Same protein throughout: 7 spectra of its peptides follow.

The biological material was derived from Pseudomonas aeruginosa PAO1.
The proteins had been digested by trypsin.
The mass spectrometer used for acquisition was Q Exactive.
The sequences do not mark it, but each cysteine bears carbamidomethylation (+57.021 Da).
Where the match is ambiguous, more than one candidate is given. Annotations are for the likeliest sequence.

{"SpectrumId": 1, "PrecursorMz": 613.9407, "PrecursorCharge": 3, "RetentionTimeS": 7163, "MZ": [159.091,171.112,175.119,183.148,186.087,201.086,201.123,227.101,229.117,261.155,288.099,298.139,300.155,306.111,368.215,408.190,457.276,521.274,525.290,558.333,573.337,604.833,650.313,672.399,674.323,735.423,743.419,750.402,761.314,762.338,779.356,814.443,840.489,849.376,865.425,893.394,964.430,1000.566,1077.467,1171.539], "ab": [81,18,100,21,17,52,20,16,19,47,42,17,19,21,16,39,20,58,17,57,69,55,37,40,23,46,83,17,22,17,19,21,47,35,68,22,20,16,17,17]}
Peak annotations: [(261.155, "y2 +NK"), (408.190, "y3 +M[Oxidation]"), (521.274, "y4 +L"), (650.313, "y5 +E"), (779.356, "y6 +E"), (893.394, "y7 +N"), (964.430, "y8 +A"), (306.111, "b3 +SSM"), (457.276, "y4-CH4SO"), (762.338, "y6-NH3"), (288.099, "b3-H2O"), (300.155, "internal VEA")]
Peptide matches: {"SSMVEAAAEANEELM[Oxidation]NK": 0.99}

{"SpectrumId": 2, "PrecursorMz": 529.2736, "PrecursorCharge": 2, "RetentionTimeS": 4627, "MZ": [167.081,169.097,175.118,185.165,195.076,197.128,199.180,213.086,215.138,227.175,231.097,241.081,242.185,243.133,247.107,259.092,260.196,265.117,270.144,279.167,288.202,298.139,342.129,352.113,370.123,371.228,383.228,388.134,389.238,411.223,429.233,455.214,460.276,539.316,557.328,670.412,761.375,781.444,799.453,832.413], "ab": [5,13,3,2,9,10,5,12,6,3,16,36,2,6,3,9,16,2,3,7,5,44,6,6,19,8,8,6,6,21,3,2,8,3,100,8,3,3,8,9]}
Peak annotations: [(260.196, "y2 +LK"), (389.238, "y3 +E"), (460.276, "y4 +A"), (557.328, "y5 +P"), (279.167, "y5++"), (670.412, "y6 +I"), (799.453, "y7 +E"), (259.092, "b2 +EE"), (388.134, "b3 +E"), (242.185, "y2-H2O"), (371.228, "y3-H2O"), (539.316, "y5-H2O"), (781.444, "y7-H2O"), (241.081, "b2-H2O"), (370.123, "b3-H2O"), (231.097, "a2"), (169.097, "internal PA"), (215.138, "internal EI-CO"), (243.133, "internal EI"), (298.139, "internal PAE"), (411.223, "internal EIPA")]
Peptide matches: {"EEEIPAELK": 0.99}

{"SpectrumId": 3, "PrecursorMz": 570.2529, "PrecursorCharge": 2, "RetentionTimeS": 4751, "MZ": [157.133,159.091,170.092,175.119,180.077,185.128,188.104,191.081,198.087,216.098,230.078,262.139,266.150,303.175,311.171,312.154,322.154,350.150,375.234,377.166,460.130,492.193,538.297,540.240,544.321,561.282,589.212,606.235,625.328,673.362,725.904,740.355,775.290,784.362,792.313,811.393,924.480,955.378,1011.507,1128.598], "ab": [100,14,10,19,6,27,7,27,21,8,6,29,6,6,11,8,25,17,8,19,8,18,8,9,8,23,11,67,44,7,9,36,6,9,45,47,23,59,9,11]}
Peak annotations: [(262.139, "y2 +DK"), (377.166, "y3 +D"), (492.193, "y4 +D"), (606.235, "y5 +N"), (792.313, "y6 +W"), (955.378, "y7 +Y"), (185.128, "b2 +AI"), (589.212, "y5-NH3"), (775.290, "y6-NH3"), (157.133, "a2"), (230.078, "internal ND"), (322.154, "internal YW-CO"), (350.150, "internal YW"), (460.130, "internal NDDD"), (159.091, "imm W")]
Peptide matches: {"AIYWNDDDK": 0.99}

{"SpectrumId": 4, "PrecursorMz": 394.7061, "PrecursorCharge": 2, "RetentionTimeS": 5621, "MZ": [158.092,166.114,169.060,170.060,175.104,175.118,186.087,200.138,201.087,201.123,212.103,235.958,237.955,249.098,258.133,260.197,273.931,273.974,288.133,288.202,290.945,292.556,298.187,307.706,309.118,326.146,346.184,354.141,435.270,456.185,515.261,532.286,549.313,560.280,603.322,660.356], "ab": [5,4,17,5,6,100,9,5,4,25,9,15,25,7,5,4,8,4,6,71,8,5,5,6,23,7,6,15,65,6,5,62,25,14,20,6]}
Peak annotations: [(175.118, "y1 +R"), (288.202, "y2 +L"), (435.270, "y3 +F"), (549.313, "y4 +N"), (169.060, "b2 +[Gln->pyro-Glu]-QG"), (354.141, "b4 +AN"), (158.092, "y1-NH3"), (532.286, "y4-NH3"), (603.322, "y5-NH3"), (212.103, "a3"), (326.146, "a4"), (186.087, "internal AN")]
Peptide matches: {"[Gln->pyro-Glu]-QGANFLR": 0.99}

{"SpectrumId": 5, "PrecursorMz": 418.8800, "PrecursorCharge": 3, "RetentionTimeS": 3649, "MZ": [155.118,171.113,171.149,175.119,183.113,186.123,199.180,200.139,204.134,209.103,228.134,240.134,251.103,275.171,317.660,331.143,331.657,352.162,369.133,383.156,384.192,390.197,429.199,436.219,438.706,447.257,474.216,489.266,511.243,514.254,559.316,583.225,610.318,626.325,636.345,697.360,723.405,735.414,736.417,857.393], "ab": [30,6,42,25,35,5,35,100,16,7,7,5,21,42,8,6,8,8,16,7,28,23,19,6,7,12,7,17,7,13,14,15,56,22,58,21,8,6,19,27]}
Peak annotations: [(204.134, "y2 +GK"), (275.171, "y3 +A"), (390.197, "y4 +D"), (489.266, "y5 +V"), (626.325, "y6 +H"), (697.360, "y7 +A"), (857.393, "y8 +C"), (429.199, "y8++"), (514.254, "y10++ +GI"), (228.134, "b2 +NI"), (186.123, "y2-H2O"), (200.139, "a2"), (331.143, "internal GIC"), (352.162, "internal HVD"), (369.133, "internal CAH")]
Peptide matches: {"NIGICAHVDAGK": 0.99}

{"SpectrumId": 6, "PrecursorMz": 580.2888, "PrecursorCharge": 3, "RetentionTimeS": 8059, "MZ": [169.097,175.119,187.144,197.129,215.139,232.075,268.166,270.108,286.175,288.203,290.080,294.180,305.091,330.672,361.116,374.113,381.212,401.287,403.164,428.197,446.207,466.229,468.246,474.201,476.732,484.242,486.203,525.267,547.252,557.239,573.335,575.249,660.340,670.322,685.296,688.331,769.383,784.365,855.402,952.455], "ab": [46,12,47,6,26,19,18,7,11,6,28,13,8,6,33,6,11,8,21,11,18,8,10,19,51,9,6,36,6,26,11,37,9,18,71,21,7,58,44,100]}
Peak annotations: [(294.180, "y2 +FK"), (381.212, "y3 +S"), (468.246, "y4 +S"), (525.267, "y5 +G"), (685.296, "y6 +C"), (784.365, "y7 +V"), (855.402, "y8 +A"), (952.455, "y9 +P"), (476.732, "y9++"), (215.139, "b2 +TL"), (286.175, "b3 +A"), (446.207, "b4 +C"), (575.249, "b5 +E"), (688.331, "b6 +I"), (197.129, "b2-H2O"), (268.166, "b3-H2O"), (557.239, "b5-H2O"), (670.322, "b6-H2O"), (769.383, "b7-H2O"), (187.144, "a2"), (547.252, "a5"), (660.340, "a6"), (169.097, "internal PA"), (232.075, "internal AC"), (290.080, "internal CE"), (305.091, "internal CGS"), (361.116, "internal ACE"), (403.164, "internal CEI"), (428.197, "internal PAVC"), (474.201, "internal LACE")]
Peptide matches: {"TLACEIVPAVCGSSFK": 0.99}

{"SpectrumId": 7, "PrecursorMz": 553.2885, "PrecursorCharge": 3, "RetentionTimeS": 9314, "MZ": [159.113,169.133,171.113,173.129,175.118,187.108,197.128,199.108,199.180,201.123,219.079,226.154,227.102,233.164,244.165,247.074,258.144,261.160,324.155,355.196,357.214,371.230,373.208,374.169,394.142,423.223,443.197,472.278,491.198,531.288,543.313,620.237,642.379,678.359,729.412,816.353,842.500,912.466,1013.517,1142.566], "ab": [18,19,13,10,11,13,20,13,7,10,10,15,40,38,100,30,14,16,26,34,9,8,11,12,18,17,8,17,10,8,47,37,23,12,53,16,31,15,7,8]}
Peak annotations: [(244.165, "y2 +PK"), (373.208, "y3 +E"), (187.108, "y3++"), (472.278, "y4 +V"), (543.313, "y5 +A"), (642.379, "y6 +V"), (729.412, "y7 +S"), (842.500, "y8 +I"), (247.074, "b2 +MD"), (394.142, "b3 +F"), (491.198, "b4 +P"), (620.237, "b5 +E"), (816.353, "b7 +PV"), (226.154, "y2-H2O"), (355.196, "y3-H2O"), (219.079, "a2"), (169.133, "internal PV-CO"), (171.113, "internal VA"), (173.129, "internal IS-CO"), (197.128, "internal PV"), (199.108, "internal PE-CO"), (201.123, "internal IS"), (227.102, "internal PE"), (258.144, "internal SVA"), (324.155, "internal PEP"), (357.214, "internal SVAV"), (371.230, "internal ISVA"), (374.169, "internal FPE"), (423.223, "internal PEPV")]
Peptide matches: {"MDFPEPVISVAVEPK": 0.99}
Another precursor seems to contribute: IFILPDDHLETPHFEVQR (4+, m/z 552.29): y1 175.118, b2 261.160, y4 531.288, y5 678.359, y7 912.466, y8 1013.517

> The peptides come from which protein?
Elongation factor G 1 (fusA, Q9HWD2).

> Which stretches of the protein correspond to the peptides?
NIGICAHVDAGK (12-23), QGANFLR (147-153), AIYWNDDDK (190-198), EEEIPAELK (204-212), SSMVEAAAEANEELMNK (220-236), TLACEIVPAVCGSSFK (256-271), MDFPEPVISVAVEPK (409-423).

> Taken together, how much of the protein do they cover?
85 of the 706 residues, or 12%.